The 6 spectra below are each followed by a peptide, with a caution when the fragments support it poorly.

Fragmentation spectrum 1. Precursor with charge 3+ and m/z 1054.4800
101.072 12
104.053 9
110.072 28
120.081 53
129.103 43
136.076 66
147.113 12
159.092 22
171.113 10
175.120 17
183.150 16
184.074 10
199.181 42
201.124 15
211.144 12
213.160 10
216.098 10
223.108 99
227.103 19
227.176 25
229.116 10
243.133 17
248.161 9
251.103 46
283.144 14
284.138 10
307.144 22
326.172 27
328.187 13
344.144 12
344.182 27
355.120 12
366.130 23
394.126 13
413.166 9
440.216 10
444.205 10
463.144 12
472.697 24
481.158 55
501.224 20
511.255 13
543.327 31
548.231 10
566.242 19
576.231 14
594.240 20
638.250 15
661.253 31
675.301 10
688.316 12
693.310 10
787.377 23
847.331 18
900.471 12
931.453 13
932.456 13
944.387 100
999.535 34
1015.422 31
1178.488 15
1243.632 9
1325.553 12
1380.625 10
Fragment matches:
147.11,y1+
307.14,y2+
444.21,y3+
501.22,y4+
661.25,y5+
847.33,y6+
944.39,y7+
472.70,y7++
1015.42,y8+
1178.49,y9+
1325.55,y10+
251.10,b2+
366.13,b3+
481.16,b4+
594.24,b5+
693.31,b6+
1380.63,b12+
129.10,y1-H2O+
463.14,b4-H2O+
576.23,b5-H2O+
675.30,b6-H2O+
223.11,a2+
566.24,a5+
199.18,int LI-CO
213.16,int IV
227.18,int LI
243.13,int IE
284.14,int PW
328.19,int DIV
344.14,int DDI
355.12,int C(+57.02)GH
394.13,int YDD
638.25,int PWC(+57.02)GH
110.07,H immonium
120.08,F immonium
136.08,Y immonium
159.09,W immonium
Top candidate: SYDDIVLDDTKDVLIEFYAPWC(+57.02)GHC(+57.02)K at M+2, probability 0.99
Modified residues: carbamidomethylation on C22 and carbamidomethylation on C25
Intensity explained: 71%

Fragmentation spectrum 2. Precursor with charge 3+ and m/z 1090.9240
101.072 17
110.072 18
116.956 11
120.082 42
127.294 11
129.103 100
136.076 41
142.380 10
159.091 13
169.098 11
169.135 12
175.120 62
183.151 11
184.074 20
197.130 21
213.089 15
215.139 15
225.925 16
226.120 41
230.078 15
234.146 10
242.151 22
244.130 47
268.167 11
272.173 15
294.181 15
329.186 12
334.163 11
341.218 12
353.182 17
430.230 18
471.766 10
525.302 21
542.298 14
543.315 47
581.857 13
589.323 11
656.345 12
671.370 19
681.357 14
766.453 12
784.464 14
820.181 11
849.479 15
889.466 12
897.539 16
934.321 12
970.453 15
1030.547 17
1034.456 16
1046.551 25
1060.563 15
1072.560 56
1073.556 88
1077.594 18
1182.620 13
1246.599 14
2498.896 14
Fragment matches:
294.18,y2+
542.30,y4+
1034.46,y9+
1246.60,y11+
430.23,b4+
543.32,b5+
671.37,b6+
784.46,b7+
897.54,b8+
129.10,y1-H2O+
970.45,y9-CH4SO+
169.10,b2-H2O+
525.30,b5-H2O+
766.45,b7-H2O+
341.22,int NLL
101.07,Q immonium
120.08,F immonium
Top candidate: VSDKIQLIDNLLDKVNTLIVC(+57.02)GGM(+15.99)AFTFK at M+2, probability 0.75 / VSDKIQLIDNLLDKVN(+0.98)TLIVC(+57.02)GGM(+15.99)AFTFK at M+1, probability 0.10 / another sequence or form, probability 0.15
A deamidated peptide is hard to tell from a heavier isotope of the unmodified one.

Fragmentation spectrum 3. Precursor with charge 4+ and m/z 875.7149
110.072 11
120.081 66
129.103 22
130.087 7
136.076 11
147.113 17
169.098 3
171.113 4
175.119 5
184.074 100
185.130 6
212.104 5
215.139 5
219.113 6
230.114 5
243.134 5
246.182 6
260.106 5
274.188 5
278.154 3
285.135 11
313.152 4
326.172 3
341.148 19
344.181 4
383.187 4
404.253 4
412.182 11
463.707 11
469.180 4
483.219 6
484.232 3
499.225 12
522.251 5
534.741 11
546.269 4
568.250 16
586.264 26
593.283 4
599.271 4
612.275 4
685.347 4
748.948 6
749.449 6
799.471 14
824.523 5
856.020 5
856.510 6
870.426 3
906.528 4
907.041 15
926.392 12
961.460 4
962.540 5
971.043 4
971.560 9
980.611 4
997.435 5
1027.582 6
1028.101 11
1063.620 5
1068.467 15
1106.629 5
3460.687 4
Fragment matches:
147.11,y1+
246.18,y2+
404.25,y4+
824.52,y8+
980.61,y9+
748.95,y14++
799.47,y15++
856.02,y16++
906.53,y17++
971.04,y18++
1106.63,y21++
285.14,b2+
586.26,b5+
926.39,b9+
463.71,b9++
997.44,b10+
499.23,b10++
1068.47,b11+
534.74,b11++
129.10,y1-H2O+
130.09,y1-NH3+
962.54,y18-NH3++
469.18,b4-H2O+
568.25,b5-H2O+
599.27,b12-H2O++
171.11,int AV
185.13,int AL
212.10,int PGG
215.14,int TL
219.11,int AF
230.11,int ASA
243.13,int LE
326.17,int LET-H2O
341.15,int PGGE
344.18,int LET
412.18,int PGGEA
483.22,int PGGEAA
110.07,H immonium
120.08,F immonium
749.45,y14++ isotope
Top candidate: FHDSVPGGEAAFASALETLTGALFQRPPLISAVK at M+2, probability 0.75 / FHDSVPGGEAAFASALETLTGALFQ(+0.98)RPPLISAVK at M+1, probability 0.10
A deamidated peptide is hard to tell from a heavier isotope of the unmodified one.

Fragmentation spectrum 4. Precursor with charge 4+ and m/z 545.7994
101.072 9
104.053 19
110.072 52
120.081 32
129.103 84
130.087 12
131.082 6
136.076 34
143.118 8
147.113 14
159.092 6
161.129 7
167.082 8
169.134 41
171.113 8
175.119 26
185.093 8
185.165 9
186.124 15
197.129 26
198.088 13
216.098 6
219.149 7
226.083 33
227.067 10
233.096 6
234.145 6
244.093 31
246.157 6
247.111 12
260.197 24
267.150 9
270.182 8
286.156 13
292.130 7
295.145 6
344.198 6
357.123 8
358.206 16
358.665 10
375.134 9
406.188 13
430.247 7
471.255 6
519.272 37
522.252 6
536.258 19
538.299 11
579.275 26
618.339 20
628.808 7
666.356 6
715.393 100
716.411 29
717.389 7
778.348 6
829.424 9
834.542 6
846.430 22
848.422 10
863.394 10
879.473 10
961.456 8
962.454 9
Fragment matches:
147.11,y1+
234.15,y2+
522.25,y6+
579.28,y7+
358.67,y8++
863.39,y9+
628.81,y12++
171.11,b2+
471.26,b5+
129.10,y1-H2O+
130.09,y1-NH3+
143.12,a2+
110.07,H immonium
120.08,F immonium
Top candidate: LGGKDKKPVFFVFHGGSGSSK at M+1, probability 0.99
Modified residues: none
Intensity explained: 27%

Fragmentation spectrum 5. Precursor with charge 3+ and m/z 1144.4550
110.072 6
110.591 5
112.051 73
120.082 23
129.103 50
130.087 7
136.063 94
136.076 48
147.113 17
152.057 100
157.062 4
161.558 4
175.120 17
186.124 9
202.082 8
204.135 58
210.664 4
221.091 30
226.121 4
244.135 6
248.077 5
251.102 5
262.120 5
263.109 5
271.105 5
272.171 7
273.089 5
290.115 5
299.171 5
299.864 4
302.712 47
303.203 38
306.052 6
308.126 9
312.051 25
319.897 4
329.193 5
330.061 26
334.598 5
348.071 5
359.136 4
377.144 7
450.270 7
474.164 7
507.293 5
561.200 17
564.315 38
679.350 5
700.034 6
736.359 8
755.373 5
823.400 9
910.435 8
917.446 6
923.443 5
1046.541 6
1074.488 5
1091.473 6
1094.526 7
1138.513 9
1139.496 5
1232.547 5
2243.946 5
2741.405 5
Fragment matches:
147.11,y1+
204.14,y2+
303.20,y3+
450.27,y4+
507.29,y5+
564.32,y6+
679.35,y7+
736.36,y8+
823.40,y9+
910.44,y10+
1138.51,y12+
221.09,b2+
308.13,b3+
129.10,y1-H2O+
130.09,y1-NH3+
186.12,y2-H2O+
290.12,b3-H2O+
377.14,b4-H2O+
262.12,int GGF
120.08,F immonium
136.08,Y immonium
Top candidate: YGSSNS(+79.97)YGSSNNNSYGSDNKQNNSSGDGGFVGK at M+2, probability 0.20 / YGSSNSYGSSNNNSYGS(+79.97)DNKQNNSSGDGGFVGK at M+2, probability 0.15 / YGSSNSYGSSNNNS(+79.97)YGSDNKQNNSSGDGGFVGK at M+2, probability 0.15 / YGSSNSYGS(+79.97)SNNNSYGSDNKQNNSSGDGGFVGK at M+2, probability 0.10 / another sequence or form, probability 0.40
These differ only in where the modification sits.

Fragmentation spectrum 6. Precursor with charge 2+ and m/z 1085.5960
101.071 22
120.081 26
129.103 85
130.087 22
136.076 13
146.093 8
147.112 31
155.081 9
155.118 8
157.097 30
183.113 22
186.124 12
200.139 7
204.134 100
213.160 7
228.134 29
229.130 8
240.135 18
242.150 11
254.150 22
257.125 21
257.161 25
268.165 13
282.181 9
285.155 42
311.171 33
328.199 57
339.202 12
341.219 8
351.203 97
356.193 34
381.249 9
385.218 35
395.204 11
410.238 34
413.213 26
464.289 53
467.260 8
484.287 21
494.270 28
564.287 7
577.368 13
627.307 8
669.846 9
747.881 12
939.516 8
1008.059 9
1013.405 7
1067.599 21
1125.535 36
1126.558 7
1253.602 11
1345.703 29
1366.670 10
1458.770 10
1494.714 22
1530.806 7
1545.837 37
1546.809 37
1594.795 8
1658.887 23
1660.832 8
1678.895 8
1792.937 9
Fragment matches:
147.11,y1+
204.13,y2+
351.20,y3+
464.29,y4+
577.37,y5+
1345.70,y11+
1458.77,y12+
1545.84,y13+
1658.89,y14+
157.10,b2+
228.13,b3+
285.16,b4+
356.19,b5+
413.21,b6+
1125.54,b12+
1253.60,b13+
130.09,y1-NH3+
186.12,y2-H2O+
395.20,b6-H2O+
494.27,b7-H2O+
129.10,a2+
200.14,a3+
257.16,a4+
328.20,a5+
385.22,a6+
213.16,int VL
242.15,int QL
257.13,int AGAG
341.22,int LQV
101.07,Q immonium
120.08,F immonium
136.08,Y immonium
Top candidate: GVAGAGVLSIYDQLQVLLFGK with a sodium ion in place of a proton (+21.982 Da); the site is not settled, probability 0.90

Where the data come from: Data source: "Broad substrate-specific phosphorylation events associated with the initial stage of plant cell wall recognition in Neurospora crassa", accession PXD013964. The sample originates from Neurospora crassa. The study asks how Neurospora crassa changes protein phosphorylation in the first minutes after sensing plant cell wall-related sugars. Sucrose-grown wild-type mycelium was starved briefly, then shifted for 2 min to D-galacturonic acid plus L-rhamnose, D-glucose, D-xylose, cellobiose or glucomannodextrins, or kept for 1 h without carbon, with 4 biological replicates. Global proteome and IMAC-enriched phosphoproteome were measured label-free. Proteins were digested with trypsin. The measurements were made on Q Exactive.